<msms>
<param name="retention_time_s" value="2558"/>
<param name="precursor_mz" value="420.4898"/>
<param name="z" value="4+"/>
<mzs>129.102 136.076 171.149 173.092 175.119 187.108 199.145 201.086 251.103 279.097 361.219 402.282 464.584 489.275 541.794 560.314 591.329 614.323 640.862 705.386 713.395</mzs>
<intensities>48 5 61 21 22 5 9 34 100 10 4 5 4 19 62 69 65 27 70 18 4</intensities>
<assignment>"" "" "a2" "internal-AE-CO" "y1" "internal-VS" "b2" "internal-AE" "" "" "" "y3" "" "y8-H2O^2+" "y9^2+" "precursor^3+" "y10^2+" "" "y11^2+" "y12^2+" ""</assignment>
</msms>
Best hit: VVAEVVSQGRHDKVR (0.99)
Modifications: none
Molecular formula: C71H123N25O22
Mass error: +1.6 ppm
Explained intensity: 69%
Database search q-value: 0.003
Protein: Large ribosomal subunit protein bL21 (rplU, Q88Q10)
Position in protein: 60-74
Protein's organism: Pseudomonas putida
Neutral mass: 1677.930 Da

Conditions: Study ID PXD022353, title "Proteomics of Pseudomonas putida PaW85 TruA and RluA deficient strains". Sampled organism(s): Pseudomonas putida KT2440. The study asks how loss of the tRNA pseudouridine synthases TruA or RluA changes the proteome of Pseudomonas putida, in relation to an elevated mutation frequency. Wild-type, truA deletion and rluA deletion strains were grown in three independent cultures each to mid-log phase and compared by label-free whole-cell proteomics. Conditions of this sample: strain: PaW85 (KT2440 isogenic); material: whole cells; genotype: wild type; medium: M9 glucose + casamino acids; time: mid-log phase. Digestion: trypsin. The measurements were made on LTQ Orbitrap XL.